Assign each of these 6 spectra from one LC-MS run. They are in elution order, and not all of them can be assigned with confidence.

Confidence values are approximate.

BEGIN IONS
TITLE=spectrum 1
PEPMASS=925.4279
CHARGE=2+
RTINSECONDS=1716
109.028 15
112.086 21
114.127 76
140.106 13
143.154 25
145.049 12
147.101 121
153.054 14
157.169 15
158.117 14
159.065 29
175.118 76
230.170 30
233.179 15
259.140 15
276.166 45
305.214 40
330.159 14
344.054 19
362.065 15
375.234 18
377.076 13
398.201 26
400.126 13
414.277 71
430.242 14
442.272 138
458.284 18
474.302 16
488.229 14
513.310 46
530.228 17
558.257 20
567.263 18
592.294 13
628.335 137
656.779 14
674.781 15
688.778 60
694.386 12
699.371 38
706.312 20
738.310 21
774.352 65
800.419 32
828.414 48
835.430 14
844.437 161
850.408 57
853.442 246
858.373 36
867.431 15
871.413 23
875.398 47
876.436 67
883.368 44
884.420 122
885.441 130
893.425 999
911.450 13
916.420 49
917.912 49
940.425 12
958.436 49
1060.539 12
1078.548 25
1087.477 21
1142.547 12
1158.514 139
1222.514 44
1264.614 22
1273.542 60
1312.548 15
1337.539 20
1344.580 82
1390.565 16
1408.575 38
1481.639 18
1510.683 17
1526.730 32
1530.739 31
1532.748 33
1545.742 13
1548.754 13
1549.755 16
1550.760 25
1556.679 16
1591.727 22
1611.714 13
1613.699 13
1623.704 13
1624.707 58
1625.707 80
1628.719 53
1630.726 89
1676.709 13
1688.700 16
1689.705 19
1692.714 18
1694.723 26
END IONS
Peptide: (tmtpro)-HADAEM(ox)TGY(ph)VVTR
Assignment confidence: confident, 99%
Precursor error: +0.6 ppm
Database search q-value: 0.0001
Species: Homo sapiens
Observed mass: 1848.841 Da
Explained peaks: 175.118 is y1; 276.166 is y2; 375.234 is y3; 474.302 is y4; 774.352 is y6; 875.398 is y7; 1222.514 is y10; 1337.539 is y11; 1408.575 is y12; 442.272 is b1; 513.310 is b2; 628.335 is b3; 699.371 is b4; 828.414 is b5; 488.229 is b6^2+; 567.263 is b8^2+; 688.778 is b9^2+; 738.310 is b10^2+; 259.140 is y2-NH3; 858.373 is y7-NH3; 958.436 is y8-CH4SO; 1087.477 is y9-CH4SO; 1158.514 is y10-CH4SO; 1273.542 is y11-CH4SO; 1344.580 is y12-CH4SO; 1390.565 is y12-H2O; 911.450 is b6-CH4SO; 558.257 is b8-H2O^2+; 1312.548 is b9-CH4SO; 1510.683 is b11-CH4SO; 1556.679 is b11-H2O; 414.277 is a1; 800.419 is a5; 876.436 is parent-H3PO4^2+; 893.425 is parent-CH4SO^2+; 916.420 is parent-H2O^2+; 400.126 is GY(ph)V internal; 112.086 is R-NH3 immonium; 305.214 is whole tag

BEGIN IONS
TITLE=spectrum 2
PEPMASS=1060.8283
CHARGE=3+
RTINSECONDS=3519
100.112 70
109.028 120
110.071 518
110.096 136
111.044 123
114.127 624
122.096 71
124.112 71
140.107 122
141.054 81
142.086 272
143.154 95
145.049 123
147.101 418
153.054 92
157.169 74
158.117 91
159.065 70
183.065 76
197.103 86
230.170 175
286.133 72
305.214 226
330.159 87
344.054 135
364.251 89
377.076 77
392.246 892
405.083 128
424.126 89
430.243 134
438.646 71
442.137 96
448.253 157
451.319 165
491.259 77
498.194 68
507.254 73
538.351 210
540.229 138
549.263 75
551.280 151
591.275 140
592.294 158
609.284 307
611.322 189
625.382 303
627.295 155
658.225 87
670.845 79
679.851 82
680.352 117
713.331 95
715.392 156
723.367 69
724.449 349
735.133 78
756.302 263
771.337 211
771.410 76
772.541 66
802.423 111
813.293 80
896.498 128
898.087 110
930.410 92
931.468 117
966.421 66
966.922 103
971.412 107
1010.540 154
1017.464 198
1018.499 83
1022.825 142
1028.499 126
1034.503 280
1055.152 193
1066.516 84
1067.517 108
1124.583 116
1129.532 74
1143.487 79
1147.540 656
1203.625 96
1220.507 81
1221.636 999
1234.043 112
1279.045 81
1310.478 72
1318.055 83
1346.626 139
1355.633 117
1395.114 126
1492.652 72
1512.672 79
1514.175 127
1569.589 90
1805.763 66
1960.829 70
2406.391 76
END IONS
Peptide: (tmtpro)-SPPESESEPY(ph)TFSHPNNGDVSSK(tmtpro)
Assignment confidence: probable, 95%
Precursor error: +1.5 ppm
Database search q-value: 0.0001
Species: Homo sapiens
Observed mass: 3179.463 Da
Explained peaks: 451.319 is y1; 538.351 is y2; 625.382 is y3; 724.449 is y4; 896.498 is y6; 1010.540 is y7; 1124.583 is y8; 1221.636 is y9; 611.322 is y9^2+; 679.851 is y10^2+; 723.367 is y11^2+; 1017.464 is y15^2+; 1395.114 is y22^2+; 930.410 is y22^3+; 392.246 is b1; 715.392 is b4; 802.423 is b5; 931.468 is b6; 1018.499 is b7; 1147.540 is b8; 1203.625 is y9-H2O; 670.845 is y10-H2O^2+; 1129.532 is b8-H2O; 971.412 is b14-H2O^2+; 1220.507 is b19-NH3^2+; 364.251 is a1; 1055.152 is parent-NH3^3+; 424.126 is PY(ph)T-H2O internal; 442.137 is PY(ph)T internal; 498.194 is PNNGD internal; 540.229 is PPESE internal; 813.293 is PY(ph)TFSH internal; 110.071 is H immonium; 305.214 is whole tag; 680.352 is y10^2+ iso1

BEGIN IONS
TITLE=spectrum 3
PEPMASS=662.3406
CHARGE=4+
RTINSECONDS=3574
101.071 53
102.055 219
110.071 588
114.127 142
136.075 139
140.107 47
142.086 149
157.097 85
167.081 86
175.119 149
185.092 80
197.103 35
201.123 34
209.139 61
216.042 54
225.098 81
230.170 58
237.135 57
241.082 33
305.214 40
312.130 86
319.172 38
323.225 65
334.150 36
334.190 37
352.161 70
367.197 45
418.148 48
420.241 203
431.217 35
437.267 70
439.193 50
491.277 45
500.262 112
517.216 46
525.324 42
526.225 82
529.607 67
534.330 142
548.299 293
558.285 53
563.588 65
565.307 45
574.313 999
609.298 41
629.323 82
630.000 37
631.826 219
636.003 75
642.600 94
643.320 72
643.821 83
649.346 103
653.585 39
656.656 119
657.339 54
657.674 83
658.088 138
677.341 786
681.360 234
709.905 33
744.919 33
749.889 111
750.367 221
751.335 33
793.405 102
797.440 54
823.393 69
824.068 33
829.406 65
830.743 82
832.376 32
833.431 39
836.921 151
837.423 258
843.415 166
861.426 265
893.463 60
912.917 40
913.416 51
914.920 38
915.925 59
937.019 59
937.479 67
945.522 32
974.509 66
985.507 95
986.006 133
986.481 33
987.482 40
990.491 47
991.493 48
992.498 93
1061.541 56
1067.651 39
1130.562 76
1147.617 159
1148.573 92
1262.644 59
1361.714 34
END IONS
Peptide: (tmtpro)-DQEPSLSSHVDPTK(tmtpro)VY(ph)R
Assignment confidence: confident, 99%
Precursor error: -0.5 ppm
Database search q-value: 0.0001
Species: Homo sapiens
Observed mass: 2645.333 Da
Explained peaks: 175.119 is y1; 418.148 is y2; 517.216 is y3; 1147.617 is y6; 574.313 is y6^2+; 1262.644 is y7; 631.826 is y7^2+; 1361.714 is y8; 681.360 is y8^2+; 749.889 is y9^2+; 500.262 is y9^3+; 793.405 is y10^2+; 836.921 is y11^2+; 558.285 is y11^3+; 893.463 is y12^2+; 985.507 is y14^2+; 657.339 is y14^3+; 420.241 is b1; 548.299 is b2; 677.341 is b3; 861.426 is b5; 974.509 is b6; 1061.541 is b7; 1148.573 is b8; 643.320 is b9^2+; 750.367 is b11^2+; 565.307 is y6-H2O^2+; 843.415 is b5-H2O; 1130.562 is b8-H2O; 649.346 is a3; 833.431 is a5; 658.088 is parent-NH3^4+; 157.097 is PS-CO internal; 167.081 is PS-H2O internal; 185.092 is PS internal; 197.103 is SH-CO internal; 201.123 is SL internal; 209.139 is HV-CO internal; 225.098 is SH internal; 237.135 is HV internal; 312.130 is SSH internal; 352.161 is HVD internal; 439.193 is SHVD internal; 609.298 is PSLSSH internal; 101.071 is Q immonium; 102.055 is E immonium; 110.071 is H immonium; 136.075 is Y immonium; 216.042 is Y(ph) immonium; 305.214 is whole tag; 643.821 is b9^2+ iso1; 657.674 is y14^3+ iso1; 837.423 is y11^2+ iso1; 986.006 is y14^2+ iso1

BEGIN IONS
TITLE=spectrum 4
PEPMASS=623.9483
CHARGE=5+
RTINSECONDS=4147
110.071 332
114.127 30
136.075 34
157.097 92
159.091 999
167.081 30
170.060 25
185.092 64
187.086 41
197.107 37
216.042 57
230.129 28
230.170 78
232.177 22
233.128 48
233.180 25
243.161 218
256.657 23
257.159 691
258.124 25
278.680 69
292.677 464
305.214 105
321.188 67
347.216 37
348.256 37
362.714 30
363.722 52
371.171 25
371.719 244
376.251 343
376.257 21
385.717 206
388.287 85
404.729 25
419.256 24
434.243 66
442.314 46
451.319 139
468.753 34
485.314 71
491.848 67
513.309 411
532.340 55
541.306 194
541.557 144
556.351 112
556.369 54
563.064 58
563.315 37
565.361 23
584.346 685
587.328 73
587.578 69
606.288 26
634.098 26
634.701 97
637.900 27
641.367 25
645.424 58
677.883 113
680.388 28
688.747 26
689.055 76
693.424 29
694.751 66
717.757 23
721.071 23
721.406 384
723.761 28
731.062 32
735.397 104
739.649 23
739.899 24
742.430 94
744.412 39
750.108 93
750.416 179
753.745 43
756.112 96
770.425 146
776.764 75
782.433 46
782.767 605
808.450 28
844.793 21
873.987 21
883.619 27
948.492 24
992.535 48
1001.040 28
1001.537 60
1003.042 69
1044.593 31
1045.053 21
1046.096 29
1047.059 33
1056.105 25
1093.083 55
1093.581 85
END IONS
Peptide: (tmtpro)-AHAWPSPYK(tmtpro)DY(ph)EVK(tmtpro)K(tmtpro)
Assignment confidence: possible, 60%
Lower-ranked matches: (tmtpro)-AHAWPS(ph)PYK(tmtpro)DYEVK(tmtpro)K(tmtpro) [unlikely, 20%]; (tmtpro)-AHAWPSPY(ph)K(tmtpro)DYEVK(tmtpro)K(tmtpro) [unlikely, 20%]
The doubt is over which residue is modified.
Species: Homo sapiens
Observed mass: 3114.705 Da
Explained peaks under the best match: 451.319 is y1; 883.619 is y2; 442.314 is y2^2+; 491.848 is y3^2+; 556.369 is y4^2+; 677.883 is y5^2+; 735.397 is y6^2+; 634.701 is y7^3+; 689.055 is y8^3+; 721.406 is y9^3+; 750.416 is y10^3+; 782.767 is y11^3+; 844.793 is y12^3+; 376.251 is b1; 513.309 is b2; 257.159 is b2^2+; 584.346 is b3; 292.677 is b3^2+; 770.425 is b4; 385.717 is b4^2+; 434.243 is b5^2+; 468.753 is b6-H2O^2+; 348.256 is a1; 485.314 is a2; 556.351 is a3; 742.430 is a4; 157.097 is PS-CO internal; 167.081 is PS-H2O internal; 185.092 is PS internal; 230.129 is AW-CO internal; 258.124 is AW internal; 371.171 is WPS internal; 693.424 is PYK(tmtpro) internal; 808.450 is PYK(tmtpro)D internal; 992.535 is PSPYK(tmtpro)D internal; 110.071 is H immonium; 136.075 is Y immonium; 159.091 is W immonium; 216.042 is Y(ph) immonium; 305.214 is whole tag

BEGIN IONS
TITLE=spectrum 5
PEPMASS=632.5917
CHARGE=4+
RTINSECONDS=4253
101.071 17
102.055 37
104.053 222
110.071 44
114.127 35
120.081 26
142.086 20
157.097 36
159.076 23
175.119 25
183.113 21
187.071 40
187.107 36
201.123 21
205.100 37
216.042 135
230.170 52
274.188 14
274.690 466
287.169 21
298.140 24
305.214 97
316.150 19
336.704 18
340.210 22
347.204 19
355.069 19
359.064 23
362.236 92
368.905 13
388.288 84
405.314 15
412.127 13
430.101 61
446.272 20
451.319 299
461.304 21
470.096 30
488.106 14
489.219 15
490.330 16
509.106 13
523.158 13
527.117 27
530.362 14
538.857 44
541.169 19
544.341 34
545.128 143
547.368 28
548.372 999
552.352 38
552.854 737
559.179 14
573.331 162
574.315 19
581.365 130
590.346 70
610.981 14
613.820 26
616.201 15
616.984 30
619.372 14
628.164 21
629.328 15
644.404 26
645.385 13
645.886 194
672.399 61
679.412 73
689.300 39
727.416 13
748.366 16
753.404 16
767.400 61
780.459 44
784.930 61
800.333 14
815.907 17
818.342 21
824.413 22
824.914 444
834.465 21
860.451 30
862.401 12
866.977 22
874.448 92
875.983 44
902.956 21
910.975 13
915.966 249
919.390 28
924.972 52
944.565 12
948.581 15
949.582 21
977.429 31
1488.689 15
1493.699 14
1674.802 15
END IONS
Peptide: (tmtpro)-GPNVK(tmtpro)GEY(ph)DVTMPK(tmtpro)
Assignment confidence: confident, 99%
Precursor error: +0.1 ppm
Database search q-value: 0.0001
Species: Homo sapiens
Observed mass: 2526.338 Da
Explained peaks: 451.319 is y1; 548.372 is y2; 274.690 is y2^2+; 679.412 is y3; 340.210 is y3^2+; 780.459 is y4; 362.236 is b1; 573.331 is b3; 672.399 is b4; 552.854 is b5^2+; 581.365 is b6^2+; 645.886 is b7^2+; 767.400 is b8^2+; 824.914 is b9^2+; 874.448 is b10^2+; 924.972 is b11^2+; 530.362 is y2-H2O; 544.341 is b5-NH3^2+; 815.907 is b9-H2O^2+; 915.966 is b11-H2O^2+; 644.404 is a4; 159.076 is GE-CO internal; 183.113 is VT-H2O internal; 187.071 is GE internal; 201.123 is VT internal; 298.140 is DVT-H2O internal; 316.150 is DVT internal; 359.064 is Y(ph)D internal; 430.101 is GEY(ph) internal; 470.096 is EY(ph)D-H2O internal; 488.106 is EY(ph)D internal; 490.330 is K(tmtpro)G internal; 545.128 is GEY(ph)D internal; 559.179 is Y(ph)DVT internal; 619.372 is K(tmtpro)GE internal; 862.401 is K(tmtpro)GEY(ph) internal; 102.055 is E immonium; 104.053 is M immonium; 216.042 is Y(ph) immonium; 305.214 is whole tag

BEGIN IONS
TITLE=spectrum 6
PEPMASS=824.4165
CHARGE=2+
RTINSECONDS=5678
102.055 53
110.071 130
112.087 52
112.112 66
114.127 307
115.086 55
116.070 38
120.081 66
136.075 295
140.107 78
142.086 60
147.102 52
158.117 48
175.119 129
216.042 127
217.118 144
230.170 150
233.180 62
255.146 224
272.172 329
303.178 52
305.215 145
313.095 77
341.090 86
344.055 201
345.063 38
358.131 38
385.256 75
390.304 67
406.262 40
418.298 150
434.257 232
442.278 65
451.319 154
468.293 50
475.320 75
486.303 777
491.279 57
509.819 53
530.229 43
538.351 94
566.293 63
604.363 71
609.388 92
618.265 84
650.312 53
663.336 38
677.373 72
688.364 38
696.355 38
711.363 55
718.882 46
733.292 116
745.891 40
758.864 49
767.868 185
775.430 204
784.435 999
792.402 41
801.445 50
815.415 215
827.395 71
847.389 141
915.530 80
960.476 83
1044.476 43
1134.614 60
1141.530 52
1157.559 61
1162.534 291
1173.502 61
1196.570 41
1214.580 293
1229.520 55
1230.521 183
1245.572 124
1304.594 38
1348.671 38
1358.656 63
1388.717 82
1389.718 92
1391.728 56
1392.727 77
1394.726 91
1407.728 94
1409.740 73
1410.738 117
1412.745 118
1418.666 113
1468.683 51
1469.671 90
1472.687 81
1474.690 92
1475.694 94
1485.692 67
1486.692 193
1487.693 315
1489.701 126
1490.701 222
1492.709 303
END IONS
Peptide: (tmtpro)-EGLY(ph)LSDTLPR
Assignment confidence: confident, 99%
Precursor error: -3.5 ppm
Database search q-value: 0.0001
Species: Homo sapiens
Observed mass: 1646.818 Da
Explained peaks: 175.119 is y1; 272.172 is y2; 385.256 is y3; 486.303 is y4; 688.364 is y6; 801.445 is y7; 1044.476 is y8; 1157.559 is y9; 1214.580 is y10; 434.257 is b1; 491.279 is b2; 604.363 is b3; 847.389 is b4; 960.476 is b5; 1162.534 is b7; 255.146 is y2-NH3; 468.293 is y4-H2O; 1196.570 is y10-H2O; 1245.572 is b8-H2O; 1358.656 is b9-H2O; 406.262 is a1; 775.430 is parent-H3PO4^2+; 815.415 is parent-H2O^2+; 102.055 is E immonium; 112.087 is R-NH3 immonium; 136.075 is Y immonium; 216.042 is Y(ph) immonium; 305.215 is whole tag

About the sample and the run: Sample from Homo sapiens. The study asks how KRAS-mutant pancreatic cancer cells adapt to (K)RAS inhibitors, using temporal phosphotyrosine profiling after treatment of cell lines and patient-derived models. Treatment time points are multiplexed with TMT, so each run holds several conditions of one model. Experimental condition: strain: Panc 04.03; material: pancreatic cancer cells. Digestion was done with trypsin. The spectra come from Orbitrap Exploris 480, and fragmentation was by HCD.